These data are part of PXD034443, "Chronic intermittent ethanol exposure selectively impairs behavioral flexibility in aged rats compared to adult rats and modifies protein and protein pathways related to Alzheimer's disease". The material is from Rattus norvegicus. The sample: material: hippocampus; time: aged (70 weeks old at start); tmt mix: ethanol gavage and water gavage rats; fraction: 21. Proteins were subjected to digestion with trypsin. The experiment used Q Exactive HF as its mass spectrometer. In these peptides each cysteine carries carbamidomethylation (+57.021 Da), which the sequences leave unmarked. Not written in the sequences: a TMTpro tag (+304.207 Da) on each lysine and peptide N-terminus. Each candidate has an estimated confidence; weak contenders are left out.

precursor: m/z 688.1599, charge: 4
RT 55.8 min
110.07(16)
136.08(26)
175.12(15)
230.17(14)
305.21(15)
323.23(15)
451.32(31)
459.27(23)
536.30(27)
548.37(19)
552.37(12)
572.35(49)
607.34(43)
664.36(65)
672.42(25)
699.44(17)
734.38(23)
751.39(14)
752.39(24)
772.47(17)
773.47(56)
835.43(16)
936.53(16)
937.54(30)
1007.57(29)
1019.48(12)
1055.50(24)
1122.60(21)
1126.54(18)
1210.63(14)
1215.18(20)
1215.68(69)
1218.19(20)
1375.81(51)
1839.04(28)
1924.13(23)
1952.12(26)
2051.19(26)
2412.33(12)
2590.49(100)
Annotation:
305.21 cleaved tag
451.32 y1
552.37 y2
699.44 y3
1839.04 b11
1924.13 a12
1952.12 b12
2051.19 b13
Candidate peptides:
  KVFEGNRPTNSIVFTK (80%)
Observed mass: 2748.610 Da